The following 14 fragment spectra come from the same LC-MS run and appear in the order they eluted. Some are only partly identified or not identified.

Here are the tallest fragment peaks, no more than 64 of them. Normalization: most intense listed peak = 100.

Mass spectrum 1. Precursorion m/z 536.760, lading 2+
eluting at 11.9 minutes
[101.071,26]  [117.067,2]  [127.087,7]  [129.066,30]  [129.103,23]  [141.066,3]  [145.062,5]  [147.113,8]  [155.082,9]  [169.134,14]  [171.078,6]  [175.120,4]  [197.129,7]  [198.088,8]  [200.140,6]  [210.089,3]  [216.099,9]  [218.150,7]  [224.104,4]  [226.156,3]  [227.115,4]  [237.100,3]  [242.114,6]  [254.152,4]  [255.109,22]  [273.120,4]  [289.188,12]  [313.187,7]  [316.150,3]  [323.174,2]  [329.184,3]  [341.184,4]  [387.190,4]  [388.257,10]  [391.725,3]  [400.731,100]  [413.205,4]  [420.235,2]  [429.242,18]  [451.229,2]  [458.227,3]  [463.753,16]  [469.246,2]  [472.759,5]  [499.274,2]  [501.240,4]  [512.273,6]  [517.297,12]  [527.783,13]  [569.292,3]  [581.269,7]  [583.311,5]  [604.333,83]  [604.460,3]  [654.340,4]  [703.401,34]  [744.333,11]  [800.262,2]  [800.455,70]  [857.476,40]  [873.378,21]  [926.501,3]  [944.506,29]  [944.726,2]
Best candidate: AKEYGFSDR (fair)
Measured neutral mass: 1071.505 Da
Explained peaks:
[101.071,26][unassigned]  [117.067,2][unassigned]  [127.087,7][unassigned]  [129.066,30][unassigned]  [129.103,23][unassigned]  [141.066,3][unassigned]  [145.062,5][unassigned]  [147.113,8][unassigned]  [155.082,9][unassigned]  [169.134,14][unassigned]  [171.078,6][unassigned]  [175.120,4][y1]  [197.129,7][unassigned]  [198.088,8][unassigned]  [200.140,6][b2]  [210.089,3][unassigned]  [216.099,9][unassigned]  [218.150,7][unassigned]  [224.104,4][unassigned]  [226.156,3][unassigned]  [227.115,4][unassigned]  [237.100,3][unassigned]  [242.114,6][unassigned]  [254.152,4][unassigned]  [255.109,22][unassigned]  [273.120,4][y2-NH3]  [289.188,12][unassigned]  [313.187,7][unassigned]  [316.150,3][unassigned]  [323.174,2][unassigned]  [329.184,3][b3]  [341.184,4][unassigned]  [387.190,4][unassigned]  [388.257,10][unassigned]  [391.725,3][unassigned]  [400.731,100][unassigned]  [413.205,4][unassigned]  [420.235,2][unassigned]  [429.242,18][unassigned]  [451.229,2][unassigned]  [458.227,3][unassigned]  [463.753,16][unassigned]  [469.246,2][unassigned]  [472.759,5][unassigned]  [499.274,2][unassigned]  [501.240,4][y8²⁺]  [512.273,6][unassigned]  [517.297,12][unassigned]  [527.783,13][unassigned]  [569.292,3][unassigned]  [581.269,7][y5]  [583.311,5][unassigned]  [604.333,83][unassigned]  [604.460,3][unassigned]  [654.340,4][unassigned]  [703.401,34][unassigned]  [744.333,11][y6]  [800.262,2][unassigned]  [800.455,70][unassigned]  [857.476,40][unassigned]  [873.378,21][y7]  [926.501,3][unassigned]  [944.506,29][unassigned]  [944.726,2][unassigned]
Apparently also in the isolation window: GASGPVSEVAAK (2+, m/z 536.79): 129.07 [b2] | 147.11 [y1] | 216.10 [b3] | 218.15 [y2] | 289.19 [y3] | 388.26 [y4] | 469.25 [b6] | 517.30 [y5] | 604.33 [y6] | 703.40 [y7] | 800.46 [y8] | 857.48 [y9] | 944.51 [y10]

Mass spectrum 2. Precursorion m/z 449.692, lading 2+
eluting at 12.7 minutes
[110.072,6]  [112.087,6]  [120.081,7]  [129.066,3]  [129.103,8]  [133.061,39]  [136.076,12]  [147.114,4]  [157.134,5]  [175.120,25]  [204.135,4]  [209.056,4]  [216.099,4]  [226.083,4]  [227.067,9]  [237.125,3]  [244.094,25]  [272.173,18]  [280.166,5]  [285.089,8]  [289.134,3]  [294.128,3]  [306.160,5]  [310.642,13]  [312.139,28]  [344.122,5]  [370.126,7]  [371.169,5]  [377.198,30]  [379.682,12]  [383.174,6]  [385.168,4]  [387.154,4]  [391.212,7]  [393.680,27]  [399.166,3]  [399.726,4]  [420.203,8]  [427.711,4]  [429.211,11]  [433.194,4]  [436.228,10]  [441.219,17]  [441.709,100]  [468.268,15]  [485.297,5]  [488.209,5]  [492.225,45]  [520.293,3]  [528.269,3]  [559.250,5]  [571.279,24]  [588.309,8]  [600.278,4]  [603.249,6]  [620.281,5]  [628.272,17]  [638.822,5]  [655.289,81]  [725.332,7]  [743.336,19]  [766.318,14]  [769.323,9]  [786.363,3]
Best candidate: DQYDAMR (good)
Modified residues: none
Species: Nitratidesulfovibrio vulgaris
Measured neutral mass: 897.369 Da
Residues the ladder does not order: D1-Q2
Explained peaks:
[110.072,6][unassigned]  [112.087,6][imm(R-NH3)]  [120.081,7][unassigned]  [129.066,3][unassigned]  [129.103,8][unassigned]  [133.061,39][unassigned]  [136.076,12][imm(Y)]  [147.114,4][unassigned]  [157.134,5][unassigned]  [175.120,25][y1]  [204.135,4][unassigned]  [209.056,4][unassigned]  [216.099,4][a2]  [226.083,4][b2-H2O]  [227.067,9][b2-NH3]  [237.125,3][unassigned]  [244.094,25][b2]  [272.173,18][unassigned]  [280.166,5][unassigned]  [285.089,8][unassigned]  [289.134,3][y2-NH3]  [294.128,3][unassigned]  [306.160,5][y2]  [310.642,13][unassigned]  [312.139,28][unassigned]  [344.122,5][unassigned]  [370.126,7][unassigned]  [371.169,5][unassigned]  [377.198,30][y3]  [379.682,12][unassigned]  [383.174,6][y6-H2O²⁺]  [385.168,4][unassigned]  [387.154,4][unassigned]  [391.212,7][unassigned]  [393.680,27][unassigned]  [399.166,3][unassigned]  [399.726,4][unassigned]  [420.203,8][unassigned]  [427.711,4][unassigned]  [429.211,11][unassigned]  [433.194,4][unassigned]  [436.228,10][unassigned]  [441.219,17][unassigned]  [441.709,100][unassigned]  [468.268,15][unassigned]  [485.297,5][unassigned]  [488.209,5][unassigned]  [492.225,45][y4]  [520.293,3][unassigned]  [528.269,3][unassigned]  [559.250,5][unassigned]  [571.279,24][unassigned]  [588.309,8][unassigned]  [600.278,4][unassigned]  [603.249,6][unassigned]  [620.281,5][unassigned]  [628.272,17][unassigned]  [638.822,5][unassigned]  [655.289,81][y5]  [725.332,7][unassigned]  [743.336,19][unassigned]  [766.318,14][y6-NH3]  [769.323,9][unassigned]  [786.363,3][unassigned]

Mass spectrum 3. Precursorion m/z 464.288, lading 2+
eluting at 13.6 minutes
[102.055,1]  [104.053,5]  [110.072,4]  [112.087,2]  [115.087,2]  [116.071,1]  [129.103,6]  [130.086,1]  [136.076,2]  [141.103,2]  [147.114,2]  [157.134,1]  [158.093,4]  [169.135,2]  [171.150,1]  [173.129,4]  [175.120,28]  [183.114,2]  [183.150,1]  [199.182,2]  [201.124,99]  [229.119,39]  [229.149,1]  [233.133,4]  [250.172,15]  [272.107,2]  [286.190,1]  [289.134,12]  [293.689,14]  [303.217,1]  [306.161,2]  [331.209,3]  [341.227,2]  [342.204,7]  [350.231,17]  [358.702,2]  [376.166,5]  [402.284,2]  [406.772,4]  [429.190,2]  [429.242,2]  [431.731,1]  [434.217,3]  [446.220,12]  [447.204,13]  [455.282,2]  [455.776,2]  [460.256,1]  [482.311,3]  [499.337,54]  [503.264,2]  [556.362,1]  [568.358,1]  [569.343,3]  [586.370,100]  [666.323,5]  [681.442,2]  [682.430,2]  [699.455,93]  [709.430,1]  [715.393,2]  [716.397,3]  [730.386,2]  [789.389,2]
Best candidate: DIISPVKR (firm)
Modified residues: none
Species: Nitratidesulfovibrio vulgaris
Measured neutral mass: 926.561 Da
Residues the ladder does not order: none
Explained peaks:
[102.055,1][unassigned]  [104.053,5][unassigned]  [110.072,4][unassigned]  [112.087,2][imm(R-NH3)]  [115.087,2][unassigned]  [116.071,1][unassigned]  [129.103,6][unassigned]  [130.086,1][unassigned]  [136.076,2][unassigned]  [141.103,2][unassigned]  [147.114,2][unassigned]  [157.134,1][unassigned]  [158.093,4][y1-NH3]  [169.135,2][unassigned]  [171.150,1][unassigned]  [173.129,4][unassigned]  [175.120,28][y1]  [183.114,2][unassigned]  [183.150,1][unassigned]  [199.182,2][unassigned]  [201.124,99][a2]  [229.119,39][b2]  [229.149,1][unassigned]  [233.133,4][unassigned]  [250.172,15][y4²⁺]  [272.107,2][unassigned]  [286.190,1][y2-NH3]  [289.134,12][unassigned]  [293.689,14][y5²⁺]  [303.217,1][y2]  [306.161,2][unassigned]  [331.209,3][unassigned]  [341.227,2][y6-H2O²⁺]  [342.204,7][b3]  [350.231,17][y6²⁺]  [358.702,2][unassigned]  [376.166,5][unassigned]  [402.284,2][y3]  [406.772,4][y7²⁺]  [429.190,2][unassigned]  [429.242,2][unassigned]  [431.731,1][unassigned]  [434.217,3][unassigned]  [446.220,12][unassigned]  [447.204,13][unassigned]  [455.282,2][p-H2O²⁺]  [455.776,2][p-NH3²⁺]  [460.256,1][unassigned]  [482.311,3][y4-NH3]  [499.337,54][y4]  [503.264,2][unassigned]  [556.362,1][unassigned]  [568.358,1][y5-H2O]  [569.343,3][y5-NH3]  [586.370,100][y5]  [666.323,5][unassigned]  [681.442,2][y6-H2O]  [682.430,2][y6-NH3]  [699.455,93][y6]  [709.430,1][unassigned]  [715.393,2][unassigned]  [716.397,3][unassigned]  [730.386,2][unassigned]  [789.389,2][unassigned]

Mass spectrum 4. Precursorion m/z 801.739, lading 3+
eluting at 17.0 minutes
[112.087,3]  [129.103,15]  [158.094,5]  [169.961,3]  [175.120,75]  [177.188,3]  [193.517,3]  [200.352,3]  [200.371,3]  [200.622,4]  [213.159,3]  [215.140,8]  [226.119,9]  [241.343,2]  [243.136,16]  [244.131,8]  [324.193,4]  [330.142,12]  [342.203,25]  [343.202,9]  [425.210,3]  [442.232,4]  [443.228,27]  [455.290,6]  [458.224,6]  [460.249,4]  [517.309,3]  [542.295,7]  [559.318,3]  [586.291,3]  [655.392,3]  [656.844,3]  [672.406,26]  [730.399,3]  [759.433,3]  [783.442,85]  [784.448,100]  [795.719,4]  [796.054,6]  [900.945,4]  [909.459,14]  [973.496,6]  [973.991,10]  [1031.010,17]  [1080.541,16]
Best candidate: DKVDGAPSTLKEAASKEEAEEAK (tentative)
Measured neutral mass: 2402.195 Da
Explained peaks:
[112.087,3][unassigned]  [129.103,15][y1-H2O]  [158.094,5][unassigned]  [169.961,3][unassigned]  [175.120,75][unassigned]  [177.188,3][unassigned]  [193.517,3][unassigned]  [200.352,3][unassigned]  [200.371,3][unassigned]  [200.622,4][unassigned]  [213.159,3][unassigned]  [215.140,8][unassigned]  [226.119,9][b2-H2O]  [241.343,2][unassigned]  [243.136,16][unassigned]  [244.131,8][b2]  [324.193,4][unassigned]  [330.142,12][unassigned]  [342.203,25][unassigned]  [343.202,9][b3]  [425.210,3][unassigned]  [442.232,4][unassigned]  [443.228,27][unassigned]  [455.290,6][unassigned]  [458.224,6][b4]  [460.249,4][unassigned]  [517.309,3][unassigned]  [542.295,7][unassigned]  [559.318,3][unassigned]  [586.291,3][b6]  [655.392,3][unassigned]  [656.844,3][b13²⁺]  [672.406,26][unassigned]  [730.399,3][unassigned]  [759.433,3][unassigned]  [783.442,85][unassigned]  [784.448,100][unassigned]  [795.719,4][unassigned]  [796.054,6][p-NH3³⁺]  [900.945,4][y17-NH3²⁺]  [909.459,14][y17²⁺]  [973.496,6][y19²⁺]  [973.991,10][y19²⁺ M+1]  [1031.010,17][y20²⁺]  [1080.541,16][y21²⁺]

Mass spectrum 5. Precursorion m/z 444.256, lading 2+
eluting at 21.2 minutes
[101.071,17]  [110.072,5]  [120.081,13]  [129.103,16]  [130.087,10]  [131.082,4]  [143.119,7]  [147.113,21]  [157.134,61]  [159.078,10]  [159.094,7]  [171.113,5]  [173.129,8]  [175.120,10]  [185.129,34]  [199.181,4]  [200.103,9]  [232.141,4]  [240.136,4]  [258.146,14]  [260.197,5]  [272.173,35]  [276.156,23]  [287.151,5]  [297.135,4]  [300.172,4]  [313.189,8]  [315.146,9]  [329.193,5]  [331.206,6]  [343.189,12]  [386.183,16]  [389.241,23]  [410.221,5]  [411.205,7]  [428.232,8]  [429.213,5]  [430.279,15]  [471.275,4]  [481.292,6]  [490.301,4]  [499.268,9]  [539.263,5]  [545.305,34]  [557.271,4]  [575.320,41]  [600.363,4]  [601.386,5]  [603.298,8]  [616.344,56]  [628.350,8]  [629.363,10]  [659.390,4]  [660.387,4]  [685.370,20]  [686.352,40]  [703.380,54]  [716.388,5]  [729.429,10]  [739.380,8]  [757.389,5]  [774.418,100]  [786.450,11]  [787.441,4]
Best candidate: TGLADVVGR (firm)
Modified residues: none
Species: Nitratidesulfovibrio vulgaris
Measured neutral mass: 886.497 Da
Residues the ladder does not order: none
Explained peaks:
[101.071,17][unassigned]  [110.072,5][unassigned]  [120.081,13][unassigned]  [129.103,16][unassigned]  [130.087,10][unassigned]  [131.082,4][a2]  [143.119,7][unassigned]  [147.113,21][unassigned]  [157.134,61][unassigned]  [159.078,10][b2]  [159.094,7][unassigned]  [171.113,5][unassigned]  [173.129,8][unassigned]  [175.120,10][y1]  [185.129,34][unassigned]  [199.181,4][unassigned]  [200.103,9][unassigned]  [232.141,4][y2]  [240.136,4][unassigned]  [258.146,14][unassigned]  [260.197,5][unassigned]  [272.173,35][unassigned]  [276.156,23][unassigned]  [287.151,5][unassigned]  [297.135,4][unassigned]  [300.172,4][unassigned]  [313.189,8][unassigned]  [315.146,9][unassigned]  [329.193,5][unassigned]  [331.206,6][unassigned]  [343.189,12][unassigned]  [386.183,16][unassigned]  [389.241,23][unassigned]  [410.221,5][unassigned]  [411.205,7][unassigned]  [428.232,8][unassigned]  [429.213,5][unassigned]  [430.279,15][y4]  [471.275,4][unassigned]  [481.292,6][unassigned]  [490.301,4][unassigned]  [499.268,9][unassigned]  [539.263,5][unassigned]  [545.305,34][y5]  [557.271,4][unassigned]  [575.320,41][unassigned]  [600.363,4][unassigned]  [601.386,5][unassigned]  [603.298,8][unassigned]  [616.344,56][y6]  [628.350,8][unassigned]  [629.363,10][unassigned]  [659.390,4][unassigned]  [660.387,4][unassigned]  [685.370,20][unassigned]  [686.352,40][unassigned]  [703.380,54][unassigned]  [716.388,5][unassigned]  [729.429,10][y7]  [739.380,8][unassigned]  [757.389,5][unassigned]  [774.418,100][unassigned]  [786.450,11][y8]  [787.441,4][unassigned]
Apparently also in the isolation window: LAQWIEK (2+, m/z 444.25): 147.11 [y1] | 185.13 [b2] | 276.16 [y2] | 313.19 [b3] | 389.24 [y3] | 499.27 [b4] | 575.32 [y4] | 703.38 [y5] | 774.42 [y6]

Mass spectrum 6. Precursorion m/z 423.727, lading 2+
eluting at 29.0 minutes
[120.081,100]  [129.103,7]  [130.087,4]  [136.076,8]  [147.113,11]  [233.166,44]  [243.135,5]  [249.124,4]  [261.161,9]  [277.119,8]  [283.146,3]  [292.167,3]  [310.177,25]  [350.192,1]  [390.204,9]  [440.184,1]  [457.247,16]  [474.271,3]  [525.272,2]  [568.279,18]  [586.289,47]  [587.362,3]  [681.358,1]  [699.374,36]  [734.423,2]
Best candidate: no confident match
Measured neutral mass: 845.439 Da

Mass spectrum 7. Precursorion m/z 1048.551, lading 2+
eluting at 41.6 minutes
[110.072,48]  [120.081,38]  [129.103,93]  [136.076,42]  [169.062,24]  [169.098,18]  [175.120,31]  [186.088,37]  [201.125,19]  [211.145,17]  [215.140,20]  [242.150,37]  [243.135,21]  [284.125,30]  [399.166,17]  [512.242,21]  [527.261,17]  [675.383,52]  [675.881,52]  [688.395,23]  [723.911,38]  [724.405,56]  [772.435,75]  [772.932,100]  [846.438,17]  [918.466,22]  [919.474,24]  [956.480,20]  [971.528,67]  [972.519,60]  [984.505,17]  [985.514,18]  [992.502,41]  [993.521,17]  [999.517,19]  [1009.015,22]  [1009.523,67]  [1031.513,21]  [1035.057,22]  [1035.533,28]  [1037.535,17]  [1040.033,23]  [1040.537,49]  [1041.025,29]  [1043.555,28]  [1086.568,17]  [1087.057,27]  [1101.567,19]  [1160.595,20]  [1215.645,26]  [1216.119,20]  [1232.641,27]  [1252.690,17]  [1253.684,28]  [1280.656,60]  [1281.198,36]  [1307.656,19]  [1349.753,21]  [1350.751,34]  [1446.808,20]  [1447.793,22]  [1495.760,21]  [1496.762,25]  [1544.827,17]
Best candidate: none found
Measured neutral mass: 2095.087 Da

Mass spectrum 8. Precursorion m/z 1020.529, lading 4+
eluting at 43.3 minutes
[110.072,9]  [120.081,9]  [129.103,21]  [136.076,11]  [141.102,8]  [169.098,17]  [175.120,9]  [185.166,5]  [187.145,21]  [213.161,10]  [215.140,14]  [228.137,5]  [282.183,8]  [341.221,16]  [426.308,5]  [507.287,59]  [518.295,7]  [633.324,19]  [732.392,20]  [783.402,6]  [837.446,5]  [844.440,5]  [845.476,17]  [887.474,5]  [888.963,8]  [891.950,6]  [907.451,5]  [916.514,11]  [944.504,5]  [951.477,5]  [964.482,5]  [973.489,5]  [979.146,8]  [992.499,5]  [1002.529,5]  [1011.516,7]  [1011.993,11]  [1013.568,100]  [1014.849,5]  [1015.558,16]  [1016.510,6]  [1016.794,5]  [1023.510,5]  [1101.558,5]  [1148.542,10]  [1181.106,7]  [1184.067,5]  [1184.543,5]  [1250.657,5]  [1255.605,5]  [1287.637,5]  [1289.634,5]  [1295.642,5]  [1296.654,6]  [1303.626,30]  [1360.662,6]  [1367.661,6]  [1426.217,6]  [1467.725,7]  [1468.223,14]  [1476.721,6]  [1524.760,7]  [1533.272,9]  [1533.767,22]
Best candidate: unassigned
Measured neutral mass: 4078.087 Da

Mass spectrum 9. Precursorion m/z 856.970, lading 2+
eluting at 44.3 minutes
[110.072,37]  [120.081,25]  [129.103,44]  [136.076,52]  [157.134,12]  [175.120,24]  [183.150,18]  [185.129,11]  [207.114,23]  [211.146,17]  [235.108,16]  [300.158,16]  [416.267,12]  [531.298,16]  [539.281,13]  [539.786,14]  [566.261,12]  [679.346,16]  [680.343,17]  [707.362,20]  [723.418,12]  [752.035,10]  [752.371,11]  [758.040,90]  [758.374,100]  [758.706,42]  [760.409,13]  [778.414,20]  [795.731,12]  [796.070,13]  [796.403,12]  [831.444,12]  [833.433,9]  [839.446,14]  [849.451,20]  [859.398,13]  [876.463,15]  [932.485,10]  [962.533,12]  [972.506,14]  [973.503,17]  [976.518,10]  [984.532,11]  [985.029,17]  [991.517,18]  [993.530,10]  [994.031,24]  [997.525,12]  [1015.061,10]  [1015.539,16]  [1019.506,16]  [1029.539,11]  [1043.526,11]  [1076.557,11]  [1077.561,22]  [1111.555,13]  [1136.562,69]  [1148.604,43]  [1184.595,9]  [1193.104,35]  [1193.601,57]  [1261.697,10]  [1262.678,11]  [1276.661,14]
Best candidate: no peptide assigned
Measured neutral mass: 1711.925 Da

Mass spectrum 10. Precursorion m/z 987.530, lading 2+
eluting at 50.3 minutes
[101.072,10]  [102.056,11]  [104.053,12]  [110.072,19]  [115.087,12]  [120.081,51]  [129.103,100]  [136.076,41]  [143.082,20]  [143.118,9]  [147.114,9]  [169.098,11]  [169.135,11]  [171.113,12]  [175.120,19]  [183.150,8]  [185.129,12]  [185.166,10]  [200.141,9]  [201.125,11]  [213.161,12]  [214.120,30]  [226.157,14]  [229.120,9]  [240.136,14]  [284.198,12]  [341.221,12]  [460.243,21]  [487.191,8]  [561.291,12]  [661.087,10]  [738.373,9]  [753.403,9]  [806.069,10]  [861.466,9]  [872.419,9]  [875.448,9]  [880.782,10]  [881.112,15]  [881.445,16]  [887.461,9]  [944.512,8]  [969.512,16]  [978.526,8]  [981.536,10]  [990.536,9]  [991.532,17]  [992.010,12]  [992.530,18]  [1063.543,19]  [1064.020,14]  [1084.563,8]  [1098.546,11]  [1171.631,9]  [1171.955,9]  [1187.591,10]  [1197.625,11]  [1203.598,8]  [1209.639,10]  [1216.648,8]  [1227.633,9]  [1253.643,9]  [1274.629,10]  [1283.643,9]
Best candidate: no peptide assigned
Measured neutral mass: 1973.045 Da

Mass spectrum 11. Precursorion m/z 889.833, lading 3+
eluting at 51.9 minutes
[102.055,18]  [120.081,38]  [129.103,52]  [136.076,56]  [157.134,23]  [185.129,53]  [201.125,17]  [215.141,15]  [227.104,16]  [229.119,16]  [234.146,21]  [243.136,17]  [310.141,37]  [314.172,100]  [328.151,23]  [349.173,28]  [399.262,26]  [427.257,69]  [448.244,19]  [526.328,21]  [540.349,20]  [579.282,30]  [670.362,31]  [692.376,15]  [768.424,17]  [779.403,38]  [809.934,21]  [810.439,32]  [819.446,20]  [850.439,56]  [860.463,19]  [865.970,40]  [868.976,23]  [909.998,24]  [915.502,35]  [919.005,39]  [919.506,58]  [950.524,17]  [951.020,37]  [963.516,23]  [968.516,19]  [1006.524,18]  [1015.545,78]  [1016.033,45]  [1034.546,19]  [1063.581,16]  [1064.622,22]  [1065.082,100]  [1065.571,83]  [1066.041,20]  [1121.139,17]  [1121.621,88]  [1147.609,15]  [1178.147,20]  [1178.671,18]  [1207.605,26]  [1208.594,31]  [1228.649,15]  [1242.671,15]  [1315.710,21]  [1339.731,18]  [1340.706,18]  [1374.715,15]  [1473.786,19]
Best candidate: [+42.0106]-TTPPTVKLDLDLDINSILNSKLSK (speculative); else TTPPTVK[+42.0106]LDLDLDINSILNSKLSK (speculative)
The peaks do not settle the modification site.
Measured neutral mass: 2666.477 Da
Explained peaks for the leading candidate:
[102.055,18][unassigned]  [120.081,38][unassigned]  [129.103,52][y1-H2O]  [136.076,56][unassigned]  [157.134,23][unassigned]  [185.129,53][unassigned]  [201.125,17][unassigned]  [215.141,15][unassigned]  [227.104,16][b2-H2O]  [229.119,16][unassigned]  [234.146,21][y2]  [243.136,17][unassigned]  [310.141,37][unassigned]  [314.172,100][a3]  [328.151,23][unassigned]  [349.173,28][unassigned]  [399.262,26][unassigned]  [427.257,69][unassigned]  [448.244,19][unassigned]  [526.328,21][unassigned]  [540.349,20][unassigned]  [579.282,30][unassigned]  [670.362,31][unassigned]  [692.376,15][unassigned]  [768.424,17][unassigned]  [779.403,38][unassigned]  [809.934,21][unassigned]  [810.439,32][unassigned]  [819.446,20][unassigned]  [850.439,56][unassigned]  [860.463,19][unassigned]  [865.970,40][unassigned]  [868.976,23][unassigned]  [909.998,24][unassigned]  [915.502,35][unassigned]  [919.005,39][unassigned]  [919.506,58][unassigned]  [950.524,17][unassigned]  [951.020,37][y17²⁺]  [963.516,23][unassigned]  [968.516,19][unassigned]  [1006.524,18][unassigned]  [1015.545,78][unassigned]  [1016.033,45][unassigned]  [1034.546,19][unassigned]  [1063.581,16][unassigned]  [1064.622,22][y19²⁺]  [1065.082,100][unassigned]  [1065.571,83][unassigned]  [1066.041,20][unassigned]  [1121.139,17][unassigned]  [1121.621,88][unassigned]  [1147.609,15][unassigned]  [1178.147,20][unassigned]  [1178.671,18][unassigned]  [1207.605,26][unassigned]  [1208.594,31][unassigned]  [1228.649,15][unassigned]  [1242.671,15][unassigned]  [1315.710,21][unassigned]  [1339.731,18][unassigned]  [1340.706,18][unassigned]  [1374.715,15][unassigned]  [1473.786,19][unassigned]
Apparently also in the isolation window: ISATIVKHAMTADPVTVTPETAIDEIASLMVDSK (4+, m/z 889.47): 201.13 [b2] | 349.17 [y3] | 448.24 [y4] | 579.28 [y5] | 850.44 [y8] | 963.52 [y9]

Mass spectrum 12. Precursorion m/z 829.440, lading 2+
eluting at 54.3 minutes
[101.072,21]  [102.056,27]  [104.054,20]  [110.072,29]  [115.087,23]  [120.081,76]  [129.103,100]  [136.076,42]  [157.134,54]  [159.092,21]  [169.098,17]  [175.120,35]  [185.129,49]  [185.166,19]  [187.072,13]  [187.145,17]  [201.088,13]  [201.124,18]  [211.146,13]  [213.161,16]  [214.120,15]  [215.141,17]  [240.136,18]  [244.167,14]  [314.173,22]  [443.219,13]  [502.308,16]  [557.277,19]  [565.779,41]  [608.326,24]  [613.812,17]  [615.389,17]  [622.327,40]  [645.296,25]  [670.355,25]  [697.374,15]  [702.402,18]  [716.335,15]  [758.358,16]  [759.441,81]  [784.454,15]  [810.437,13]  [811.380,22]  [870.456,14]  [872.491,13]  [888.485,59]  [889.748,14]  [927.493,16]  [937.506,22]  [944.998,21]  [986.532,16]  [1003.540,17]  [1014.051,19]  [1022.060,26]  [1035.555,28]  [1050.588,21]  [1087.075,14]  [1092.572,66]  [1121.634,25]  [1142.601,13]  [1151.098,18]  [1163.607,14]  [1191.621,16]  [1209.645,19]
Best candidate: no confident match
Measured neutral mass: 1656.865 Da
Several fragments fit a peptide of similar m/z: AIEEPLRQIASNAGFEGSIVVER (3+, m/z 829.11): 175.12 [y1] | 185.13 [b2] | 314.17 [b3] | 759.44 [y7] | 937.51 [b8] | 1050.59 [b9] | 1092.57 [y10] | 1121.63 [b10] | 1163.61 [y11]

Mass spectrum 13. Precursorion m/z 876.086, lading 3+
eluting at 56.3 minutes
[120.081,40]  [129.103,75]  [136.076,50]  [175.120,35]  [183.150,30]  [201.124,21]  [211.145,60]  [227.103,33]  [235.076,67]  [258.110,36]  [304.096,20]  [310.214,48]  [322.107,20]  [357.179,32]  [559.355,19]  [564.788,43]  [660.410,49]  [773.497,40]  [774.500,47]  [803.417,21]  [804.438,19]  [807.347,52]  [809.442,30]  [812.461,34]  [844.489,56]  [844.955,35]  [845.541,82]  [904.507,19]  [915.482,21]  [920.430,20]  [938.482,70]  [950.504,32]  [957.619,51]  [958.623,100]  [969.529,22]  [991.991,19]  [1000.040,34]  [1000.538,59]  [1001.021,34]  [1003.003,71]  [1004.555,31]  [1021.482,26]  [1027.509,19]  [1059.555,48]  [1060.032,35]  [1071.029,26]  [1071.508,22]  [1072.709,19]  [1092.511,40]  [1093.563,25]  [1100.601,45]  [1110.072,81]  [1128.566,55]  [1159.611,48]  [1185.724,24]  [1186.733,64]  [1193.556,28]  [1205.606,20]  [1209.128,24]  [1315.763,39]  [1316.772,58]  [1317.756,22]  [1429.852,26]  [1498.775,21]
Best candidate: unidentified
Measured neutral mass: 2625.236 Da

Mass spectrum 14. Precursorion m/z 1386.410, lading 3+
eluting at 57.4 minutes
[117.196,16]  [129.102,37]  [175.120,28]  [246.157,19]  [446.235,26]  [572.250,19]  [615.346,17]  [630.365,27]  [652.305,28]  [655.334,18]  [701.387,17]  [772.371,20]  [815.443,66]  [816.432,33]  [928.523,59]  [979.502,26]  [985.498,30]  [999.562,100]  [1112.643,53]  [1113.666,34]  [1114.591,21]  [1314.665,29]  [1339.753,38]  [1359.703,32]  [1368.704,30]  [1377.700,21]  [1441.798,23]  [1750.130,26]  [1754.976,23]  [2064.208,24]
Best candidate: unassigned
Measured neutral mass: 4156.208 Da

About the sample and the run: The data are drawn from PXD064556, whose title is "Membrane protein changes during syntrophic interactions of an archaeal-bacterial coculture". Species in the dataset: Nitratidesulfovibrio vulgaris str. Hildenborough and Methanococcus maripaludis S2. The sample was digested using trypsin. Fragmentation was carried out by HCD, with Orbitrap Exploris 480 as the instrument.